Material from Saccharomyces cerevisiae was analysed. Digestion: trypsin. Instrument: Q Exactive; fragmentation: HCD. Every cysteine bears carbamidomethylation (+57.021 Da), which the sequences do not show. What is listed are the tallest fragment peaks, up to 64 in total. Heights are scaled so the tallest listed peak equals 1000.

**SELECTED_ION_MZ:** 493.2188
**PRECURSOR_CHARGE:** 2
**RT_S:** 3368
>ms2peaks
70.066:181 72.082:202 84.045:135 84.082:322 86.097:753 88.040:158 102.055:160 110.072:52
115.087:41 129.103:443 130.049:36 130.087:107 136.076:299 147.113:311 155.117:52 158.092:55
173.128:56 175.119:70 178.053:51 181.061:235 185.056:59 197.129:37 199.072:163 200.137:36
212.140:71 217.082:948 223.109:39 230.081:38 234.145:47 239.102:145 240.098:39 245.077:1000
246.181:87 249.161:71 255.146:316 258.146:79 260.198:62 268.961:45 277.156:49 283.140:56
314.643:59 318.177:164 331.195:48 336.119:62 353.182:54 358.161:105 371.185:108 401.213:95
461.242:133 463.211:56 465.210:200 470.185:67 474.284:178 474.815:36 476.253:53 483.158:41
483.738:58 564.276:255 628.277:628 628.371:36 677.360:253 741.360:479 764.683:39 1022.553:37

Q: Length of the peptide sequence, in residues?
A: Number of residues: 8.

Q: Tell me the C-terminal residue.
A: K, lysine.

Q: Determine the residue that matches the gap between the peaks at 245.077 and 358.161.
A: A residue mass of 113.084, that of leucine or isoleucine (L/I), matches the observed gap of 113.084.

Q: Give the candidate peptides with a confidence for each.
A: DELYM(+15.99)GNK
Posterior probability: 99%
Lower-ranked matches: none in contention

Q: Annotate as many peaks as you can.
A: 84.045 = immonium E-H2O; 84.082 = immonium K-NH3; 86.097 = immonium L/I; 88.040 = a1; 102.055 = immonium E; 129.103 = y1-H2O; 130.087 = y1-NH3; 136.076 = immonium Y; 147.113 = y1; 217.082 = a2; 245.077 = b2; 249.161 = int(LY-CO); 277.156 = int(LY); 314.643 = y5 2+; 318.177 = y3; 358.161 = b3; 371.185 = y6 2+; 401.213 = y4-CH4SO; 465.210 = y4; 564.276 = y5-CH4SO; 628.277 = y5; 677.360 = y6-CH4SO; 741.360 = y6

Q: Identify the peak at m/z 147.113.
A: The peak at m/z 147.113 is assigned to y1, which represents the last residue (K), charge 1+.

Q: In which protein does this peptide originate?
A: NAD-dependent malic enzyme, mitochondrial (MAE1, P36013), residues 291 to 298.

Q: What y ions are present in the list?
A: y1, y3, y4, y5 and y6.